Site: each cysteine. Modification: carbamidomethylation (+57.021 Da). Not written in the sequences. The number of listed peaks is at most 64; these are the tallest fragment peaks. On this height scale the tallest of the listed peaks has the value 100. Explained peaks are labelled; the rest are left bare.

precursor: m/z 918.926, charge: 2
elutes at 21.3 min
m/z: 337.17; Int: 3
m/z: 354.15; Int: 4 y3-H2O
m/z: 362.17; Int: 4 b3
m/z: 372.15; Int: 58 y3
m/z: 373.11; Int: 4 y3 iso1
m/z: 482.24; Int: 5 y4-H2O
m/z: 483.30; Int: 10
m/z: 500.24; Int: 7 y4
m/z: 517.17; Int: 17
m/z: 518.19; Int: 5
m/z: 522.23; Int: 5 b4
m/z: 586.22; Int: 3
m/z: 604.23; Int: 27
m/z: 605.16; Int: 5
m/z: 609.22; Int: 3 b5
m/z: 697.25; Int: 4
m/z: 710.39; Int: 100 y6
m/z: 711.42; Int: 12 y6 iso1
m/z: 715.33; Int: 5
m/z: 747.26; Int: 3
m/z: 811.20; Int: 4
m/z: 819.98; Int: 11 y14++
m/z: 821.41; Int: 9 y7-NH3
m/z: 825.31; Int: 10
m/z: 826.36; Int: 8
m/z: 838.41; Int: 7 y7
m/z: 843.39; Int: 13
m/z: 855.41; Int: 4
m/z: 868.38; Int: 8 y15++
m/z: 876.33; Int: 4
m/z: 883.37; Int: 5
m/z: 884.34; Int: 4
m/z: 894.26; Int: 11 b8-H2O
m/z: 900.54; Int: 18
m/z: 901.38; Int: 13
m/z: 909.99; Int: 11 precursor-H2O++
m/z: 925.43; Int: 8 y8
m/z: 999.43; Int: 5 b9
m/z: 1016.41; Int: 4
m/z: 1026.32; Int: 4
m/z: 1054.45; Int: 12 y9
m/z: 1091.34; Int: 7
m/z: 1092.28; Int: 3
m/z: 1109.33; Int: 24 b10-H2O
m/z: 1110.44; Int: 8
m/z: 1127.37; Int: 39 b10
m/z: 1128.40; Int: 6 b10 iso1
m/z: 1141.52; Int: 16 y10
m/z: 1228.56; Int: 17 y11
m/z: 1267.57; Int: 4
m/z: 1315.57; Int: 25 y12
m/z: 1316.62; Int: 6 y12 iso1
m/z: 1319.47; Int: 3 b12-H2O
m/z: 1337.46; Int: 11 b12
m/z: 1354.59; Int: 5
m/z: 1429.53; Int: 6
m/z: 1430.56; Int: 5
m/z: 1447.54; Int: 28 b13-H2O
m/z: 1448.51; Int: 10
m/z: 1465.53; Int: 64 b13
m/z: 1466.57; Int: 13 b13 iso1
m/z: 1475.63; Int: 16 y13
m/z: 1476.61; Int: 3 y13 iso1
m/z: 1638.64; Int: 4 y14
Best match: TPYCSSSESQPLQPQK, very high, 99%
Modifications: only the fixed ones
Monoisotopic mass: 1835.8360 Da
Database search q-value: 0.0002

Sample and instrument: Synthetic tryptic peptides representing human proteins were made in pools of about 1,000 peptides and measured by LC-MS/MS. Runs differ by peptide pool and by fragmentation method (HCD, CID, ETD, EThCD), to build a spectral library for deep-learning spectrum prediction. The sample: run type: standard; material: synthetic tryptic peptide pool. The fragmentation method was CID, and the measurements were made on Orbitrap Fusion ETD. Low-resolution MS/MS; allow 0.5 m/z on fragment masses. Source: synthetic peptides.